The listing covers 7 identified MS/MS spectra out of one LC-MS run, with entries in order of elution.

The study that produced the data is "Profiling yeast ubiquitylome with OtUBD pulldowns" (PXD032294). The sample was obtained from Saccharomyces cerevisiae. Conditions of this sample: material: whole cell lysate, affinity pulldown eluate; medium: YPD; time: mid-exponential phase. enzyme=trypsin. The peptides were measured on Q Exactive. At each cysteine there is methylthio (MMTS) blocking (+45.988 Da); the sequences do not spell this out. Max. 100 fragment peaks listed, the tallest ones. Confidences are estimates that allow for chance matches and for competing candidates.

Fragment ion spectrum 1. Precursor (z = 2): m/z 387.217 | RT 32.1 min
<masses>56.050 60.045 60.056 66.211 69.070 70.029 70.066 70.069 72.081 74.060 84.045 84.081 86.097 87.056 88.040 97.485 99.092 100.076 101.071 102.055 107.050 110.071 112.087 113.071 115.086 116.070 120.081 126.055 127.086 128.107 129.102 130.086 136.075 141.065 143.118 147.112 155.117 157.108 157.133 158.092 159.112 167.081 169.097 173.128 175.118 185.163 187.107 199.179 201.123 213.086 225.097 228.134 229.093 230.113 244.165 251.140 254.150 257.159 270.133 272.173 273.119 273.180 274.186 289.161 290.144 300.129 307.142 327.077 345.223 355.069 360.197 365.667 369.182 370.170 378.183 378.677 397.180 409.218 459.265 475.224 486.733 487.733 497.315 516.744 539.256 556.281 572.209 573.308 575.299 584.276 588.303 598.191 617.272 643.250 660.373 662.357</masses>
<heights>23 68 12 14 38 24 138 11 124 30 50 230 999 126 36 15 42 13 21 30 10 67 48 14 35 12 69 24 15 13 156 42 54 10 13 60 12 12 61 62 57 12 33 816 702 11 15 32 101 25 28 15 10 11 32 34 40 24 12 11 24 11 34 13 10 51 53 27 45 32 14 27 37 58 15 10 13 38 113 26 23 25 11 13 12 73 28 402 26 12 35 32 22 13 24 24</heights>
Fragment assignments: 175.12 is y1 +R | 274.19 is y2 +V | 345.22 is y3 +A | 459.27 is y4 +N | 573.31 is y5 +N | 201.12 is b2 +SL | 157.11 is y1-18 | 158.09 is y1-17 | 257.16 is y2-17 | 556.28 is y5-17 | 60.05 is a1 | 173.13 is a2 | 228.13 is int(LN) | 229.09 is int(NN) | 300.13 is int(NNA) | 72.08 is Imm-V | 86.10 is Imm-L/I | 87.06 is Imm-N | 112.09 is Imm-R-17
Rank 1: SLNNAVR
Match probability: 99%
Backbone bonds with an ion: 5 of 6
From protein: Proteasome component ECM29 (ECM29, P38737)
Observed mass: 772.419 Da
Order not fixed by the main ion series: S1-L2

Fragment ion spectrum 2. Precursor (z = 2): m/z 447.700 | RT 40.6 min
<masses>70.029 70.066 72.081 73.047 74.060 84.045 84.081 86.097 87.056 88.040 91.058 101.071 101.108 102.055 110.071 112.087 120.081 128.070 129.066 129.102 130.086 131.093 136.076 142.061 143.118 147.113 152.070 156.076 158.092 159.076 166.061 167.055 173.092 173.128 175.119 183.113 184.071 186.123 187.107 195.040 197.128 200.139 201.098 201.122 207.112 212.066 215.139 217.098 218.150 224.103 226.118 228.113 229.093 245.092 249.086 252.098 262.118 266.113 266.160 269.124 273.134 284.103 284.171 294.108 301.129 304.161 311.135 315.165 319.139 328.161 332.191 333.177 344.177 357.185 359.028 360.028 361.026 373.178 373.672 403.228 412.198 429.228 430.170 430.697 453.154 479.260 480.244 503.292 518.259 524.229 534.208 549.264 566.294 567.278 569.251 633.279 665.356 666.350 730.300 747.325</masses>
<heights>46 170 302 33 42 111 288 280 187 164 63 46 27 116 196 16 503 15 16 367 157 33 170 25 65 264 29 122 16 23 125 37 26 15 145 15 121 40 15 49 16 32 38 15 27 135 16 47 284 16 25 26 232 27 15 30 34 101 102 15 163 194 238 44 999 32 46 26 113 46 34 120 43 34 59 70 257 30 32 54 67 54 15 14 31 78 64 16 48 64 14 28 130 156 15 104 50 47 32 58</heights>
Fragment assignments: 175.12 is y1 +R | 304.16 is y2 +E | 403.23 is y3 +V | 518.26 is y4 +D | 633.28 is y5 +D | 747.33 is y6 +N | 262.12 is b2 +FN | 158.09 is y1-17 | 730.30 is y6-17 | 245.09 is b2-17 | 72.08 is Imm-V | 84.05 is Imm-E-18 | 87.06 is Imm-N | 88.04 is Imm-D | 102.06 is Imm-E | 112.09 is Imm-R-17 | 120.08 is Imm-F
Rank 1: FNDDVER
Match probability: 90%
Backbone bonds with an ion: 6 of 6
From protein: Probable serine/threonine-protein kinase HSL1 (HSL1, P34244)
Observed mass: 893.385 Da
Order not fixed by the main ion series: none
Looks chimeric with: NNVSFNAK/2 at m/z 447.23, with 147.11 is y1 | 218.15 is y2 | 229.09 is b2 | 328.16 is b3 | 332.19 is y3 | 479.26 is y4 | 566.29 is y5 | 665.36 is y6

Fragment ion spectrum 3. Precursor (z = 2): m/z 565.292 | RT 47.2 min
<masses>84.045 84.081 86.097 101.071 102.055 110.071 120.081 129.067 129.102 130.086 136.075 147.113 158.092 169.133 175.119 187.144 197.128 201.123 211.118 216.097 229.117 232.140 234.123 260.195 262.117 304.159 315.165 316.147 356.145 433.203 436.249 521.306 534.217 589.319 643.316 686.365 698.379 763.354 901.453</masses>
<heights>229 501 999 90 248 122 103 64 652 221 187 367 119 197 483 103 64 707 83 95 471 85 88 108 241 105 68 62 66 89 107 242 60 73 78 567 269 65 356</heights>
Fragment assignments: 147.11 is y1 +K | 260.20 is y2 +L | 589.32 is y5 +EEA | 686.37 is y6 +P | 901.45 is y8 +SQ | 229.12 is b2 +VE | 316.15 is b3 +S | 129.10 is y1-18 | 130.09 is y1-17 | 201.12 is a2 | 216.10 is int(SQ) | 356.15 is int(PEE) | 84.05 is Imm-E-18 | 84.08 is Imm-K-17 | 86.10 is Imm-L/I | 101.07 is Imm-Q | 102.06 is Imm-E
Rank 1: VESQPEEALK
Match probability: 99%
Backbone bonds with an ion: 6 of 9
Observed mass: 1128.569 Da
Order not fixed by the main ion series: V1-E2, E6-A8

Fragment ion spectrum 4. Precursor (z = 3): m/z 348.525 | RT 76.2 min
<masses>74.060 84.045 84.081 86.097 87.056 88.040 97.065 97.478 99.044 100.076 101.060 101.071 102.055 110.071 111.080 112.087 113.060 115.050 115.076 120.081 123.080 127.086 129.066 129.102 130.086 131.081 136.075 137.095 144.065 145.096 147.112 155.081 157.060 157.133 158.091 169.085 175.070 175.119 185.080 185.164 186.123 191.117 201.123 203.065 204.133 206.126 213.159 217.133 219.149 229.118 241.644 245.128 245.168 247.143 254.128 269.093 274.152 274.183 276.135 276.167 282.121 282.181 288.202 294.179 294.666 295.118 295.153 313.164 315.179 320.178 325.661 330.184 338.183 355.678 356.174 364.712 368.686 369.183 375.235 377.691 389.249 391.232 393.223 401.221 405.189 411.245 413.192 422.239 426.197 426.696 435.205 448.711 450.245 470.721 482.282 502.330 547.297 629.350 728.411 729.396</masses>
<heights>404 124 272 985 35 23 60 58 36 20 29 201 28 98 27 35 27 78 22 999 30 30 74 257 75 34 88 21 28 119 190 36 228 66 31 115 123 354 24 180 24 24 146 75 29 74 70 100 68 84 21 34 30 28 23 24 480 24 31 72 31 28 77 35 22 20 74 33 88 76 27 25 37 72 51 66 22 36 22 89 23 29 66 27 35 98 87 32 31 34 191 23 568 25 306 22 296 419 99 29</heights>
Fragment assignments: 175.12 is y1 +R | 274.18 is y2 +V | 411.25 is y3 +H | 206.13 is y3^2 | 482.28 is y4 +A | 241.64 is y4^2 | 629.35 is y5 +F | 315.18 is y5^2 | 728.41 is y6 +V | 364.71 is y6^2 | 203.07 is b2 +SD | 158.09 is y1-17 | 175.07 is a2 | 86.10 is Imm-L/I | 88.04 is Imm-D | 110.07 is Imm-H | 112.09 is Imm-R-17 | 120.08 is Imm-F
Rank 1: SDLVFAHVR
Match probability: 99%
Backbone bonds with an ion: 7 of 8
From protein: Probable glutamine amidotransferase DUG3 (DUG3, P53871)
Observed mass: 1042.553 Da
Order not fixed by the main ion series: S1-D2

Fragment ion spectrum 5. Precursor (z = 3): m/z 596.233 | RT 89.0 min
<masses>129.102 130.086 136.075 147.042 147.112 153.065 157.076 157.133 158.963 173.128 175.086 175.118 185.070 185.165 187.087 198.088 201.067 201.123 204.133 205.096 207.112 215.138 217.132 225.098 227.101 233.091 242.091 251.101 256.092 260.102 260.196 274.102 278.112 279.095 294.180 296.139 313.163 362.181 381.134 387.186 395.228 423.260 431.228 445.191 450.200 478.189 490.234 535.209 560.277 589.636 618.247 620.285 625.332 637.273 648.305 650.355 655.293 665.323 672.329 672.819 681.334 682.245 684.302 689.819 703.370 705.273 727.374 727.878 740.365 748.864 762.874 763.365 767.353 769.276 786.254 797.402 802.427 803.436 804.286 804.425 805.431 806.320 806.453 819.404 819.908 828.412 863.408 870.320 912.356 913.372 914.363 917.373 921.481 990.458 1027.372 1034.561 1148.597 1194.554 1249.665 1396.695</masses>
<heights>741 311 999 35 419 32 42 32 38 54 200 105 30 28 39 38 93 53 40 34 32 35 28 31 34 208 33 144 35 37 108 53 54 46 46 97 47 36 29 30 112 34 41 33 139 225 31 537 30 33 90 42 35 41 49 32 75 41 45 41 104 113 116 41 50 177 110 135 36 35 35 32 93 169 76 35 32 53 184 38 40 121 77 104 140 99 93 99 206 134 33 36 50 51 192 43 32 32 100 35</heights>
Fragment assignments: 175.12 is y1 +R | 381.13 is y3 +CG | 478.19 is y4 +P | 535.21 is y5 +G | 682.25 is y6 +M(+15.99) | 769.28 is y7 +S | 870.32 is y8 +T | 655.29 is b5 | 804.29 is b6 +C | 917.37 is b7 +L | 618.25 is y6-64 | 705.27 is y7-64 | 806.32 is y8-64 | 362.18 is b3-18 | 490.23 is b4-18 | 637.27 is b5-18 | 215.14 is a2
Rank 1: ELHQM(+15.99)CLTSM(+15.99)GPCGR
Match probability: 99%
Backbone bonds with an ion: 9 of 14
From protein: T-complex protein 1 subunit theta (CCT8, P47079)
Observed mass: 1785.677 Da
Order not fixed by the main ion series: E1-M5, C13-G14

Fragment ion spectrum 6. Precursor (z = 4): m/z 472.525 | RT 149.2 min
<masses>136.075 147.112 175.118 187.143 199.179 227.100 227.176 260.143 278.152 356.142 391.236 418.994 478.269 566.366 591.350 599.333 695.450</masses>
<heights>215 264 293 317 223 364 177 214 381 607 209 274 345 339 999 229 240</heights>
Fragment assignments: 147.11 is y1 +K | 278.15 is y2 +M | 391.24 is y3 +I | 478.27 is y4 +S | 591.35 is y5 +L | 695.45 is b6 | 599.33 is b10^2 | 260.14 is y2-18 | 227.10 is int(PE) | 356.14 is int(PEE)
Rank 1: TRKPIVPEEFVLSIMK
Match probability: 90%
Backbone bonds with an ion: 7 of 15
From protein: tRNA acetyltransferase TAN1 (TAN1, P53072)
Observed mass: 1886.071 Da
Order not fixed by the main ion series: T1-V6, P7-F10

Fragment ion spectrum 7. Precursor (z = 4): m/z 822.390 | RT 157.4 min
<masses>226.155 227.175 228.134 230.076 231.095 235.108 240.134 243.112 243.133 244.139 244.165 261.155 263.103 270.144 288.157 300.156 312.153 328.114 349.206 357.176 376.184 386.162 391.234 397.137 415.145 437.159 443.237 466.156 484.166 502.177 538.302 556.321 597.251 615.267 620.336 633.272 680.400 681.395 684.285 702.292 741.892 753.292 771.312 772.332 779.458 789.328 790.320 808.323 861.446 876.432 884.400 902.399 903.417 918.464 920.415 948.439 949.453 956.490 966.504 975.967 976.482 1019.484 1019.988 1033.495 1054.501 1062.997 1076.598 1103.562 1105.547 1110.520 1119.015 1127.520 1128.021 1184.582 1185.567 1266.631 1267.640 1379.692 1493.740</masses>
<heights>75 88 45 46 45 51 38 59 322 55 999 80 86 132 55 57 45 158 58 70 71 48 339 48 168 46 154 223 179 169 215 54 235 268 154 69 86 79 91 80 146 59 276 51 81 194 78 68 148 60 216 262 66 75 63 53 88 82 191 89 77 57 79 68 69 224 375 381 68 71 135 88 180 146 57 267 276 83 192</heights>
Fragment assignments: 244.17 is y2 +PK | 391.23 is y3 +F | 538.30 is y4 +F | 966.50 is y8 | 1103.56 is y9 +H | 1266.63 is y10 +Y | 1379.69 is y11 +L | 1493.74 is y12 +N | 918.46 is y15^2 +DNI | 975.97 is y16^2 +D | 1019.48 is y17^2 +S | 1063.00 is y18^2 +S | 1127.52 is y19^2 +E | 231.10 is b2 +ET | 633.27 is b6 | 920.42 is b9 +SSI | 1033.50 is b10 +L | 226.16 is y2-18 | 1054.50 is y18-17^2 | 1119.02 is y19-17^2 | 328.11 is b3-18 | 415.15 is b4-18 | 502.18 is b5-18 | 615.27 is b6-18 | 702.29 is b7-18 | 789.33 is b8-18 | 902.40 is b9-18 | 227.18 is int(IL) | 228.13 is int(NI) | 230.08 is int(DN) | 243.13 is int(LE) | 270.14 is int(SSI-18) | 288.16 is int(SSI) | 1019.99 is y17^2 M+1 | 1128.02 is y19^2 M+1 | 1267.64 is y10 M+1
Rank 1: ETDSSISSILESSDDNINLYHNSNIFFPK
Match probability: 99%
Backbone bonds with an ion: 16 of 28
From protein: Arrestin-related trafficking adapter 3 (ALY2, P47029)
Observed mass: 3285.531 Da
Order not fixed by the main ion series: E1-T2, D3-I6, S7-I9, D15-I17, N22-I25, P28-K29